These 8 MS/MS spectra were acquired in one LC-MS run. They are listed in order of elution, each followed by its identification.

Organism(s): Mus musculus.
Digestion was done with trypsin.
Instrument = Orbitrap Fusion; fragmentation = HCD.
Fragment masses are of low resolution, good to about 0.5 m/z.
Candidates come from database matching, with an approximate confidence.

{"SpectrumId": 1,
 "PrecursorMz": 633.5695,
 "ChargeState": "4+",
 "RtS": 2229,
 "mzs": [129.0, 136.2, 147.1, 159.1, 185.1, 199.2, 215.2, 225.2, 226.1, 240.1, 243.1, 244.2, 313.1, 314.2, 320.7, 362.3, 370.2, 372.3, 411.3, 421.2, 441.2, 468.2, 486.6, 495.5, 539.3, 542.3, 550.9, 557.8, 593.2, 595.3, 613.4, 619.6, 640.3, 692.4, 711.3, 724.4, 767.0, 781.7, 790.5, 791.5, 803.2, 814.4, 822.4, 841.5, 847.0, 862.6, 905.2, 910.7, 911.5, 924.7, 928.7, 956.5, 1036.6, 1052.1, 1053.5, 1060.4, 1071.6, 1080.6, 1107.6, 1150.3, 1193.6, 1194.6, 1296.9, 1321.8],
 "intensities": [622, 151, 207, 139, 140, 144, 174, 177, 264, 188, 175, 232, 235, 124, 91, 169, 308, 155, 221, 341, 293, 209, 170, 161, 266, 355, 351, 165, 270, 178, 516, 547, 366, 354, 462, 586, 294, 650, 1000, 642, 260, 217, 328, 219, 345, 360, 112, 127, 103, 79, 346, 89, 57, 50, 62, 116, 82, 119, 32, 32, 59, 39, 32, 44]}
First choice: ELEKPMQSKPQSPVIQATAGS(+79.97)PK [very high, 98%]
Matched peaks: b14++ = 790.5, b14-H2O++ = 781.7, y1-H2O = 129.0, y7-H3PO4 = 613.4, y7 = 711.3, y6 = 640.3, y6-H3PO4 = 542.3, b12++ = 692.4, b15++ = 847.0, y4-H3PO4 = 370.2, y5-H3PO4 = 441.2, y5 = 539.3, y2-H2O or b2-NH3 = 226.1, y3-H3PO4 = 313.1, y2 = 244.2, y3 = 411.3, y4 = 468.2, y1 = 147.1, b2-H2O = 225.2, b2 = 243.1, a2 = 215.2, b3 = 372.3, y20++ = 1080.6, y6++ = 320.7, b9 = 1071.6, b9-H2O = 1053.5, b20-H2O++ = 1052.1, b11 = 1296.9

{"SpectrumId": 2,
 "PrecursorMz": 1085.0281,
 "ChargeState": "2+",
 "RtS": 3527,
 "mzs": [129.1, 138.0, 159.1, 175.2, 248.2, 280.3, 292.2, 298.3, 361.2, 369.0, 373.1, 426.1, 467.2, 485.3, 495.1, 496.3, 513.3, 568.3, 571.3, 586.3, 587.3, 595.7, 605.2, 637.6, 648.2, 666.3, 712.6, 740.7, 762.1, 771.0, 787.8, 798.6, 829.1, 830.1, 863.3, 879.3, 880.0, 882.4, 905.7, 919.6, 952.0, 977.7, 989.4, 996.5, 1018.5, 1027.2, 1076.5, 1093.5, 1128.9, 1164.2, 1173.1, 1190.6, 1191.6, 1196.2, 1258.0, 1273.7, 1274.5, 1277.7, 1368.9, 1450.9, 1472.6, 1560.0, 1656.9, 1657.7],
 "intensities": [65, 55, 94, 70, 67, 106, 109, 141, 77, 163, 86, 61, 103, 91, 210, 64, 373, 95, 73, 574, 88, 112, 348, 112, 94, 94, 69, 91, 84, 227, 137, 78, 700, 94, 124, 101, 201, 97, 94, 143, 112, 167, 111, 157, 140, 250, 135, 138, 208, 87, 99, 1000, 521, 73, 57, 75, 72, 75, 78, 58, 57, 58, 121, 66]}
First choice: GASPVTPSTT(+79.97)PPPPTDPQLTK [high, 95%]
Matched peaks: y11 = 1190.6, y15++ = 829.1, y5 = 586.3, y11 isotope = 1191.6, b6 = 513.3, b6-H2O = 495.1, y18++ = 977.7, y9 = 996.5, y10 = 1093.5, b11 = 1076.5, y15 = 1656.9, y11++ = 595.7, y16++ = 879.3, y8-NH3 = 882.4, y5-H2O = 568.3, a6 = 485.3, y5 isotope = 587.3, y3 = 361.2, y12-H3PO4 = 1273.7, y2 = 248.2, y15 isotope = 1657.7, b6-H2O isotope = 496.3, y13 = 1472.6

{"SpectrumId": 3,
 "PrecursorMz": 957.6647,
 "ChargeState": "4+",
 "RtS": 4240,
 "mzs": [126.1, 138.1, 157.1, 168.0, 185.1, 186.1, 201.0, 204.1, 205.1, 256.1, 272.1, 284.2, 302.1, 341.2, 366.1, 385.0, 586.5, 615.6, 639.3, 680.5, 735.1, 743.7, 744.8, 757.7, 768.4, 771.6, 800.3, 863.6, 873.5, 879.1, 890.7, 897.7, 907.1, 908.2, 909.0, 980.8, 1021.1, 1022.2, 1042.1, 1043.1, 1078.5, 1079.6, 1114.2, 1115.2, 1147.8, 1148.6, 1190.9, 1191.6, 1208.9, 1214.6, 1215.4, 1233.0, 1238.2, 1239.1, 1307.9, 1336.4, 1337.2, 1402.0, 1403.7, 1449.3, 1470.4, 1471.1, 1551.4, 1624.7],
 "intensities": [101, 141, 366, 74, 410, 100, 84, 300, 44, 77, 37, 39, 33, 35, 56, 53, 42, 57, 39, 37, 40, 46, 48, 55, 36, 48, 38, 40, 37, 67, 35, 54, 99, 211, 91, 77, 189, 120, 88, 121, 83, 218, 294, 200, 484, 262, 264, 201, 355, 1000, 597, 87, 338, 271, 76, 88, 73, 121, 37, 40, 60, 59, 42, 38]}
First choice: LAAETSQGQHMGTDELDGLLCGETN(+0.98)GKDTESSGCWGK with an M+1 precursor [high, 85%]
Matched peaks: b2 = 185.1, a2 = 157.1, b35+++ = 1208.9, y2 = 204.1, y21++ = 1079.6, y30+++ = 1043.1, b3 = 256.1, y28++ = 1471.1, y22+++ = 757.7, b4 = 385.0, y15++ = 800.3

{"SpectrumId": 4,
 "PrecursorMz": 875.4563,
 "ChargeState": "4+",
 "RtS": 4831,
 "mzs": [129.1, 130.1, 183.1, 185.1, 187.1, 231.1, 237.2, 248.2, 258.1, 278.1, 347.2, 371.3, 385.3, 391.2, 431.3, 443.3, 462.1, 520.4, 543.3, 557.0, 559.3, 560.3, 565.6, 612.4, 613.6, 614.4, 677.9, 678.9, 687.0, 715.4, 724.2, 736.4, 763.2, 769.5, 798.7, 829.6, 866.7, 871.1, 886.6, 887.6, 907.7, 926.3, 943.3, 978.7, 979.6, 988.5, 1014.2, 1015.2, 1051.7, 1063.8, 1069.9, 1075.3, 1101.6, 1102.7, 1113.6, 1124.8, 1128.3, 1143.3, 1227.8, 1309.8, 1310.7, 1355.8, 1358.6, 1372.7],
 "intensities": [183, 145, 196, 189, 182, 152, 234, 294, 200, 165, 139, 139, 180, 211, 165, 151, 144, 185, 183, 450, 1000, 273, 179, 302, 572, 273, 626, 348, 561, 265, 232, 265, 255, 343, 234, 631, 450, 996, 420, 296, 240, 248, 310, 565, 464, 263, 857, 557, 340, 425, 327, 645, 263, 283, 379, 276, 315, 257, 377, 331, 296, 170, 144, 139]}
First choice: QFALQREQELEVAAINPNHPLAQMPLPPSMK with an M+1 precursor [very high, 99%]
Matched peaks: y5 = 559.3, prec-H2O++++ = 871.1, y19++ = 1014.2, y29+++ = 1075.3, y15++ = 829.6, y18++ = 978.7, b11++ = 687.0, y20++ = 1063.8, y16++ = 886.6, b9-NH3 = 1113.6, y7 = 769.5, y28+++ = 1051.7, y12 = 1309.8, y21++ = 1128.3, y17++ = 943.3, y12 isotope = 1310.7, a2 = 248.2, y5 isotope = 560.3, b12++ = 736.4, y13++ = 724.2, b2-H2O = 258.1, y3++ = 183.1, y1-H2O = 129.1, y7++ = 385.3, y2 = 278.1, b4-NH3 = 443.3, y4 = 462.1, b11 = 1372.7, b3 = 347.2

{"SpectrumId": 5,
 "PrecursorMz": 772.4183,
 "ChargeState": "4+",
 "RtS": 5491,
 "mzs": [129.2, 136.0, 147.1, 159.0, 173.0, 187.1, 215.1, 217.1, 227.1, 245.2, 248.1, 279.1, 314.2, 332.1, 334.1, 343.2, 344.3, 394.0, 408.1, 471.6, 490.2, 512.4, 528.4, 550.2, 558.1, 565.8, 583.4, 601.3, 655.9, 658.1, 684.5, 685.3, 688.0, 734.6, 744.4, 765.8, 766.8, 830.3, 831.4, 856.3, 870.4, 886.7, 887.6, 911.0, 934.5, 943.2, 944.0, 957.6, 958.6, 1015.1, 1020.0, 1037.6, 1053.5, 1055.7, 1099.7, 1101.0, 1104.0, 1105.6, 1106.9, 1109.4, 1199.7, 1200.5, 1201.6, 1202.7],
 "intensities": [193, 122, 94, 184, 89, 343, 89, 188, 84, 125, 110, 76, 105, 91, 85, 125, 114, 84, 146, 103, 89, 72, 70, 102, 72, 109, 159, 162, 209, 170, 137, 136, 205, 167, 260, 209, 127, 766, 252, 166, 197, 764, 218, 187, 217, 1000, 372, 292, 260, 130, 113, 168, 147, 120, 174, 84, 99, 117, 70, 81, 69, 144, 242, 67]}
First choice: RQWEDDPPNVHIIGNLPFSVSTPLIIK with an M+1 precursor [very high, 99%]
Matched peaks: b16++ = 943.2, b6 = 830.3, b15++ = 886.7, y3++ = 187.1, y9 = 957.6, b12++ = 744.4, b6 isotope = 831.4, y11 or b21++ = 1201.6, b11++ or y19+++ = 688.0, y8 = 870.4, a1 or y1-H2O = 129.2, imm(W) = 159.0, b19-H2O++ = 1099.7, y12++ = 658.1, y11++ = 601.3, y5 = 583.4, y6 = 684.5, y1 = 147.1

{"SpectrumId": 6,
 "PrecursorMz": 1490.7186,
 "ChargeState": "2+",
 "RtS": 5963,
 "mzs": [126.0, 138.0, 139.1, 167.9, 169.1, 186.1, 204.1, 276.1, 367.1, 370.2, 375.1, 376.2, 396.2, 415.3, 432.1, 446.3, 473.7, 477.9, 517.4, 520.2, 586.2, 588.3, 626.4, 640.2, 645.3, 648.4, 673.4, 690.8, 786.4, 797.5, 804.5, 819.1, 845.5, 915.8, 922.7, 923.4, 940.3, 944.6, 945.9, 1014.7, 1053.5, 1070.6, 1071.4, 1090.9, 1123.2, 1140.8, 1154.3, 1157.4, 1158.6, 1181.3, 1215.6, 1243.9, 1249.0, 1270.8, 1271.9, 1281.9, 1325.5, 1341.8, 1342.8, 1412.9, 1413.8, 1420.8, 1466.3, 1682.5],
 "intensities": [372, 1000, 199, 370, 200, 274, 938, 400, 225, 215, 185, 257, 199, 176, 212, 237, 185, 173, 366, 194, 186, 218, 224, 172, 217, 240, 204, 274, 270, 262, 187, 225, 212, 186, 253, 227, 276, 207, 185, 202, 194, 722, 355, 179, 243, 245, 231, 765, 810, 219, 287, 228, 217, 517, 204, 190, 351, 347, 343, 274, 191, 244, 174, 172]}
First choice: MTTFQDSELSGELQAALSGPAEAGAAAVEK with an M+1 precursor [very high, 99%]
Matched peaks: y13 = 1157.4, y12 = 1070.6, y14 = 1270.8, y2 = 276.1, y5 = 517.4, y12 isotope = 1071.4, y15 = 1341.8, y15 isotope = 1342.8, b8 = 940.3, y16 = 1412.9, y4 = 446.3, b8-NH3 = 923.4, y6 = 588.3, y7 = 645.3, y9 = 845.5, y14 isotope = 1271.9, b9 = 1053.5, y16 isotope = 1413.8, y3 = 375.1

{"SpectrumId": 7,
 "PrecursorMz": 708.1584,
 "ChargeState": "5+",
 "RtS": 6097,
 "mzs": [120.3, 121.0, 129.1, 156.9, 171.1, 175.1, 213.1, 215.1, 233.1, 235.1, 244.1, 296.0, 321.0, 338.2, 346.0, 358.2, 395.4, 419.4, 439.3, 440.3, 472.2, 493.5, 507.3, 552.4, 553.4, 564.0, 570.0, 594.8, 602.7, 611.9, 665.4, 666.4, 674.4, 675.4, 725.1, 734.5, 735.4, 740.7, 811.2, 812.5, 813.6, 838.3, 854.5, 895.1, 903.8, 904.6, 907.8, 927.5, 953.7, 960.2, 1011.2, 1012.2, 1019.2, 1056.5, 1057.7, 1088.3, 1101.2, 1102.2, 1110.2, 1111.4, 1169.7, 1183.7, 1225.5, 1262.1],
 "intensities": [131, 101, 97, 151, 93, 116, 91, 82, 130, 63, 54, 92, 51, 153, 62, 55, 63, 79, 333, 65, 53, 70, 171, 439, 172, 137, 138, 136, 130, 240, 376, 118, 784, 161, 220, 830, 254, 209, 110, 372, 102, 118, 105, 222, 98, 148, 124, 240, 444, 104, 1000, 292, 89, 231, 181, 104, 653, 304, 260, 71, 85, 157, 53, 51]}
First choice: GTSERLTMHLVEEHSVVDPTFIEDFLLTYR with an M+2 precursor [very high, 99%]
Matched peaks: b18++ = 1011.2, b18+++ = 674.4, b20-H2O++ = 1101.2, b17++ = 953.7, y4 = 552.4, y5 = 665.4, y6 = 812.5, y3 = 439.3, b20++ = 1110.2, y7 = 927.5, y8 = 1056.5, b16-H2O++ = 895.1, b20+++ = 740.7, y4 isotope = 553.4, b9++ = 507.3, b21++ = 1183.7, y2 = 338.2, b15+++ = 570.0, b10++ = 564.0, y5 isotope = 666.4, y1 = 175.1, b14++ = 811.2, b15++ = 854.5, y6 isotope = 813.6, b16++ = 903.8, y9 = 1169.7, y3 isotope = 440.3, b4-NH3 = 358.2, y21++ = 1262.1

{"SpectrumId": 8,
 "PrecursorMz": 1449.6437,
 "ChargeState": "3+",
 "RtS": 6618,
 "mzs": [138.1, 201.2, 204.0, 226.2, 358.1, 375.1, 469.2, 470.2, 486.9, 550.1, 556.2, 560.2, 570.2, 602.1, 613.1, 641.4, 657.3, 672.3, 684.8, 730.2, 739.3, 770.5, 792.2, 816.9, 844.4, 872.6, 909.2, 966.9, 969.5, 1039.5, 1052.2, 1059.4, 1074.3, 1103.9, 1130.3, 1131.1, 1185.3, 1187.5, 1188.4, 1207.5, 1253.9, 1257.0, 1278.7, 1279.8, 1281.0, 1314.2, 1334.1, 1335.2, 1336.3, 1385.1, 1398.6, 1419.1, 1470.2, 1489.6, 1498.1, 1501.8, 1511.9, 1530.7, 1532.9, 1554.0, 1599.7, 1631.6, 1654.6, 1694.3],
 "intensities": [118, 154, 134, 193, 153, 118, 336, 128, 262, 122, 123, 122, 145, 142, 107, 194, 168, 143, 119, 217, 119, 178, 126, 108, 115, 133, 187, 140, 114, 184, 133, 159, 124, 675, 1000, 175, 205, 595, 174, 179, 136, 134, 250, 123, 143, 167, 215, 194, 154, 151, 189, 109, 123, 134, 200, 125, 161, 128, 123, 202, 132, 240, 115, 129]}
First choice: EVEEDLDELYDSLEMYNPSDSGPEMEETESILSTPKPK with an M+1 precursor [high, 85%] or EVEEDLDELYDSLEMYN(+0.98)PSDSGPEMEETESILSTPKPK [very low, 5%]
Matched peaks (top candidate): y21++ = 1130.3, y22++ = 1187.5, y4 = 469.2, y24++ = 1334.1, y25++ = 1398.6, a10 = 1207.5, y7 = 770.5, y6 = 657.3, a2 = 201.2, b3 = 358.1, y5 = 570.2, b5 = 602.1, b22-H2O++ = 1257.0, y27-H2O++ = 1489.6, y30++ = 1694.3, y4 isotope = 470.2